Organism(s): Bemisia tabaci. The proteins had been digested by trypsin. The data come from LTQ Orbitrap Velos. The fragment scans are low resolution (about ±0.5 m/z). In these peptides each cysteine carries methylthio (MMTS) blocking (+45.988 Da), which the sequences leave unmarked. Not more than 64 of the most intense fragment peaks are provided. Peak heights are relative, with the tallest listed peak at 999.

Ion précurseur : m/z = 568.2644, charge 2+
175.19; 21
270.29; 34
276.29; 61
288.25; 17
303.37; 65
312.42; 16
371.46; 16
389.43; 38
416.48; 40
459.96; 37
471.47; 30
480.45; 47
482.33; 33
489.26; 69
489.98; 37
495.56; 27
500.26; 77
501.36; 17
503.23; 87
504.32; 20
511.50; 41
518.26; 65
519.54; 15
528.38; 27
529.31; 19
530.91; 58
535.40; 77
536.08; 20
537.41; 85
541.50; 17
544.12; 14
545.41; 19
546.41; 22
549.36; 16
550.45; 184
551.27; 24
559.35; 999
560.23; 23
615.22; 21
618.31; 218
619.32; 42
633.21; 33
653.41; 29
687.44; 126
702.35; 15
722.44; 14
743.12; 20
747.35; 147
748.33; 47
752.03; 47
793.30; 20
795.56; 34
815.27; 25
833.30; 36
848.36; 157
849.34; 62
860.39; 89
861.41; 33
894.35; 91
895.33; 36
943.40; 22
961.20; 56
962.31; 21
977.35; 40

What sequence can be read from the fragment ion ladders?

A precursor at m/z 568.2644 with charge 2+ means a neutral mass of 1134.514 Da.

y ladder from the C-terminus, baseline water + proton = 19.018:
y1 175.19: +156.17 = R
y 503.23: +328.04 = an unread stretch
y 618.31: +115.08 = D
y 747.35: +129.04 = E
y 848.36: +101.01 = T
y 977.35: +128.99 = E
Between the last y ion and the whole peptide (MH+): 158.17 = perhaps A + S, or G + T (order unknown)

The b series is read from the N-terminus and starts from a proton (1.007):
b 518.26: +517.25 = an unread stretch
b 633.21: +114.95 = D
b 833.30: +200.09 = perhaps A + E, or L/I + S, or T + V (order unknown)
The whole peptide (MH+ - H2O) lies 284.21 above the last b ion, matching perhaps F + H, or H + M(+15.99), or K/Q + R (order unknown)

From b 833.30, y 175.19 and the neutral mass: 128.04 = K/Q

From these steps alone: [gap 158.17]ETED[gap 200.09](K/Q)R.

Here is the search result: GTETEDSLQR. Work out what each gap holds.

Gap 158.17 -> GT (158.069)
Gap 200.09 -> SL (200.116)
Calculated mass 1134.515 Da; observed 1134.514 Da.

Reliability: 0.99
Fragment matches: 175.19 is y1, 500.26 is b5-18, 501.36 is b5-18+i, 503.23 is y4, 504.32 is y4+i, 518.26 is b5, 559.35 is parent-18^2, 615.22 is b6-18, 618.31 is y5, 619.32 is y5+i, 633.21 is b6, 747.35 is y6, 748.33 is y6+i, 815.27 is b8-18, 833.30 is b8, 848.36 is y7, 849.34 is y7+i, 943.40 is b9-18, 977.35 is y8